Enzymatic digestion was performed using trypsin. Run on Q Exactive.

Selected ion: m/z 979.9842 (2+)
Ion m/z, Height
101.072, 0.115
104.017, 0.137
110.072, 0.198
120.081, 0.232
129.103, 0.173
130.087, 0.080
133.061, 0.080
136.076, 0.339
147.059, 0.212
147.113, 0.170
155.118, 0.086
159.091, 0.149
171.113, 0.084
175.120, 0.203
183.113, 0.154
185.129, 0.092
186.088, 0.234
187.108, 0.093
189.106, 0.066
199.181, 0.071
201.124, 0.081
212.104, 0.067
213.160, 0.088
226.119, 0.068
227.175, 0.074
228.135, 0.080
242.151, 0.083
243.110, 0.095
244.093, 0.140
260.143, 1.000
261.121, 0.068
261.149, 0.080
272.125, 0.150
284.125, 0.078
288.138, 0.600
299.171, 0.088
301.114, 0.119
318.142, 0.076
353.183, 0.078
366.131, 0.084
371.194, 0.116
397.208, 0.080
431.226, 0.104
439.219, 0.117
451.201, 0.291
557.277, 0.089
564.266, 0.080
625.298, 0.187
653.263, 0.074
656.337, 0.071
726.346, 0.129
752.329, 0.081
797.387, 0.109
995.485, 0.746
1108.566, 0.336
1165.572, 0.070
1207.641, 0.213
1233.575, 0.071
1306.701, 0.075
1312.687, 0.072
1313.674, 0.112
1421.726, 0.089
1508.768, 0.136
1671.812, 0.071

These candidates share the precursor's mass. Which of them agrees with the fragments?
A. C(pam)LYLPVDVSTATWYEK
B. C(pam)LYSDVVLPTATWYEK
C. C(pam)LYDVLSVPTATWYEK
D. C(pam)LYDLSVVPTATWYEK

Option B: C(pam)LYSDVVLPTATWYEK. b and y ions that find a matching peak: 9 for A, 16 for B, 10 for C and 10 for D.

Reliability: 0.99
Ion assignments: y1-H2O (129.103), y1-NH3 (130.087), imm(Y) (136.076), a1 (147.059), y1 (147.113), imm(W) (159.091), internal-VL (213.160), a2 (260.143), b2 (288.138), internal-YSD (366.131), internal-PTAT (371.194), y3 (439.219), b3 (451.201), y4 (625.298), b5 (653.263), y5 (726.346), b6 (752.329), y6 (797.387), y8 (995.485), y9 (1108.566), y10 (1207.641), y11 (1306.701), y12 (1421.726), y13 (1508.768), y14 (1671.812)